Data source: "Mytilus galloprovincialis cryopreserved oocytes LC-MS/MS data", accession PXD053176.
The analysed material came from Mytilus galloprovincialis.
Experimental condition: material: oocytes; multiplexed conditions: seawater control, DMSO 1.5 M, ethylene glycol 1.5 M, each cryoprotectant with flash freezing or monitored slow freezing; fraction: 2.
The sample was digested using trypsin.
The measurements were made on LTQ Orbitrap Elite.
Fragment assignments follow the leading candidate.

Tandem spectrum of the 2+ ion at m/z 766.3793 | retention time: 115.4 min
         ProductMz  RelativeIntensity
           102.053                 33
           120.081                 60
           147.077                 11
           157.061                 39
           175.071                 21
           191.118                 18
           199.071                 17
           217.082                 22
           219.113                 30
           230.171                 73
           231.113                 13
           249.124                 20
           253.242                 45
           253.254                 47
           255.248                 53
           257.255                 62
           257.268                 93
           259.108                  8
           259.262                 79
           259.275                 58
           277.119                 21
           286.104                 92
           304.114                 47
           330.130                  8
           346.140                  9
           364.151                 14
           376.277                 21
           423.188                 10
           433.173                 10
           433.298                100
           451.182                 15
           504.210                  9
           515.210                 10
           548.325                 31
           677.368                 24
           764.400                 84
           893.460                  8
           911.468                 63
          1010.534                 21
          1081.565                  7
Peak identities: y1 +K[+229.1629] at 376.277; y2 +G at 433.298; y3 +D at 548.325; y4 +E at 677.368; y5 +S at 764.400; y6 +F at 911.468; y7 +V at 1010.534; y8 +A at 1081.565; b2 +SS at 175.071; b3 +E at 304.114; b4 +F at 451.182; y6-H2O at 893.460; b2-H2O at 157.061; b3-H2O at 286.104; b4-H2O at 433.173; b5-H2O at 504.210; a2 at 147.077; a4 at 423.188; FA-CO internal at 191.118; SE-H2O internal at 199.071; SE internal at 217.082; FA internal at 219.113; EF-CO internal at 249.124; EF-H2O internal at 259.108; EF internal at 277.119; SEF-H2O internal at 346.140; SEF internal at 364.151; imm F at 120.081; cleaved tag at 230.171
Hits: {"SSEFAVFSEDGK[+229.1629]": 0.99}
Modified residues: a TMT 6/10/11-plex tag on K12
Elemental formula: C65[13C]4H103N14[15N]O24
Theoretical neutral mass: 1530.7405 Da
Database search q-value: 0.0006
Precursor neutral mass: 1530.744 Da
Order not shown by the fragments: none